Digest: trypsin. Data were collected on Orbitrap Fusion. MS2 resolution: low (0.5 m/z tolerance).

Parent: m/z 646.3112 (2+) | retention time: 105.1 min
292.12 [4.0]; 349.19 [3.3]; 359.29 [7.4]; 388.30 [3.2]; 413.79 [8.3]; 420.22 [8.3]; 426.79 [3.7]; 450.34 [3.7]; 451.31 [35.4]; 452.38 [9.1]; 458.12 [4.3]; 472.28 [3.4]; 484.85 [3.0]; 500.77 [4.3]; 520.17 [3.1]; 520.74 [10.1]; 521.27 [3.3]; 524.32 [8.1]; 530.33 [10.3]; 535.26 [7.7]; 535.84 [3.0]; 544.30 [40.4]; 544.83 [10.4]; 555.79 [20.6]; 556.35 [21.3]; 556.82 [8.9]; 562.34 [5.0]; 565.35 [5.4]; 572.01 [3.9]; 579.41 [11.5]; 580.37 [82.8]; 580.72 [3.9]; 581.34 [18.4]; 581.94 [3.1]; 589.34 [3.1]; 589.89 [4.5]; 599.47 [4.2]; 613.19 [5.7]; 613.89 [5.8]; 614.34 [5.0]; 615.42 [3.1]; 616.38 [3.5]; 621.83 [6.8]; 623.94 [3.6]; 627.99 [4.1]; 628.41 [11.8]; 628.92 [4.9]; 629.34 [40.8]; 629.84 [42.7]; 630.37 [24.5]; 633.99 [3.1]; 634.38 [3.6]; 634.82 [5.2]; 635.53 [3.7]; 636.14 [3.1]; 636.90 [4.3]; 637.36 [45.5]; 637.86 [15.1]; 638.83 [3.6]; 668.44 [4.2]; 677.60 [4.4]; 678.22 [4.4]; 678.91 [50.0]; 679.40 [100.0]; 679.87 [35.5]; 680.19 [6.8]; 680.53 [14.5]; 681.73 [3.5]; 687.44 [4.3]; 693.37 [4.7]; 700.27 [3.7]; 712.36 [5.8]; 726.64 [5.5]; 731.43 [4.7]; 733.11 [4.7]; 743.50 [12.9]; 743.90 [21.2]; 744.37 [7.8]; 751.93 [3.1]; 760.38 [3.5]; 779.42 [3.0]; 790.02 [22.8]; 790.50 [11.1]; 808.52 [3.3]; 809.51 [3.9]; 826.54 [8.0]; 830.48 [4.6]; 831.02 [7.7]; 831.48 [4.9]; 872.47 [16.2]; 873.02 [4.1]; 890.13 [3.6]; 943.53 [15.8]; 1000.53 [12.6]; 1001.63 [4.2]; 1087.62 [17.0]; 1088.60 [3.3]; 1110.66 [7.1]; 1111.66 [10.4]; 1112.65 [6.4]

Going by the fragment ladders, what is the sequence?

Precursor neutral mass is 1290.608 Da (m/z 646.3112, charge state 2+).

y series, C-terminal end first, starting from the mass of water plus a proton (19.018):
y2 292.12: +273.10 = a gap that could be C(+57.02) + L/I, or S + W
y3 349.19: +57.07 = G
y4 420.22: +71.03 = A
y5 580.37: +160.15 = C(+57.02)
y6 693.37: +113.00 = L/I
Whole peptide (MH+) minus the last y ion: 598.25 = a gap that could be F + F, or F + M(+15.99), or M + Y, or M(+15.99) + M(+15.99), after taking off the terminal +304.21

The b series is read from the N-terminus and starts from a proton (1.007):
b1 452.38: +451.37 = F with the terminal +304.21
b2 599.47: +147.09 = possibly F, or M(+15.99)
b3 712.36: +112.89 = L/I
b4 872.47: +160.11 = C(+57.02)
b5 943.53: +71.06 = A
b6 1000.53: +57.00 = G
b7 1087.62: +87.09 = S
The whole peptide (MH+ - H2O) lies 185.98 above the last b ion, matching W

These singly charged ions give only part of the sequence: [TMTpro]-F[147.09 Da]LC[Carbamidomethyl]AGSW. L is written for L/I.

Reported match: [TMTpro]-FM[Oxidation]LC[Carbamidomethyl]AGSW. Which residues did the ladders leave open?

Gap 147.09 -> M[Oxidation] (147.035)
Whole peptide: calculated 1290.606 Da, measured 1290.608.

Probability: 99%
Identified fragments:
- 292.12: y2+
- 349.19: y3+
- 420.22: y4+
- 580.37: y5+
- 693.37: y6+
- 452.38: b1+
- 599.47: b2+
- 712.36: b3+
- 872.47: b4+
- 943.53: b5+
- 1000.53: b6+
- 1087.62: b7+
- 562.34: y5-H2O+
- 637.36: prec-H2O++
- 1001.63: b6+ isotope
- 1088.60: b7+ isotope